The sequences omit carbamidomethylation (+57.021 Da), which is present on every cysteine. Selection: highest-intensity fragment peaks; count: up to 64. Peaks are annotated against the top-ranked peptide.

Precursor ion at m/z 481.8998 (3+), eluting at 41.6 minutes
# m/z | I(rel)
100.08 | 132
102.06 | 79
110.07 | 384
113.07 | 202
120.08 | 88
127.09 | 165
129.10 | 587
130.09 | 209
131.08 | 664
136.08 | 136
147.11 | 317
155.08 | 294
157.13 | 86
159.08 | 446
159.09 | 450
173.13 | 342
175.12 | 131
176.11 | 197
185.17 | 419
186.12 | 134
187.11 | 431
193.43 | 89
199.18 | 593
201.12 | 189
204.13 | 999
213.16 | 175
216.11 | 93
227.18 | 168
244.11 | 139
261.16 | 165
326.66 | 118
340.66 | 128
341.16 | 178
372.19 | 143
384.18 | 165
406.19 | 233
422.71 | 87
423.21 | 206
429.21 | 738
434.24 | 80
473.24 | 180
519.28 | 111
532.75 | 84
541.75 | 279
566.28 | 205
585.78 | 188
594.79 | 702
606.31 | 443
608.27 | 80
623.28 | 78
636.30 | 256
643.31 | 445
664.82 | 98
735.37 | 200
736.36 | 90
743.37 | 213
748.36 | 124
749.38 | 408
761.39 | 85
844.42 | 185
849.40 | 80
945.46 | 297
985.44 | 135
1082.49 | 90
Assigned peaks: 147.11: y1+ | 204.13: y2+ | 406.19: y4+ | 519.28: y5+ | 606.31: y6+ | 743.37: y7+ | 372.19: y7++ | 844.42: y8+ | 422.71: y8++ | 945.46: y9+ | 473.24: y9++ | 566.28: y10++ | 594.79: y11++ | 643.31: y12++ | 429.21: y12+++ | 159.08: b2+ | 129.10: y1-H2O+ | 130.09: y1-NH3+ | 186.12: y2-H2O+ | 187.11: y2-NH3+ | 585.78: y11-H2O++ | 131.08: a2+ | 127.09: int(PG-CO) | 155.08: int(PG) | 173.13: int(SI-CO) | 201.12: int(SI) | 216.11: int(GW-CO) | 244.11: int(GW) | 341.16: int(PGW) | 110.07: Imm-H | 159.09: Imm-W
Plausible peptides: {"ASPGWTTHSISDGK": "high"}
Modified residues: none | Chemical formula: C62H94N18O22 | Monoisotopic mass: 1442.6790 Da | Mass error: -1.0 ppm | Matched intensity: 65% | Backbone bonds with an ion: 11 of 13 | Taxon: Homo sapiens | Neutral mass: 1442.678 Da | Order not shown by the fragments: A1-S2, S11-D12

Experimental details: Sampled organism(s): Homo sapiens. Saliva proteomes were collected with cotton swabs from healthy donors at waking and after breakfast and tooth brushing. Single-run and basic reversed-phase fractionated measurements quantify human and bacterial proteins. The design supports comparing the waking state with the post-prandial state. Fragmentation by HCD.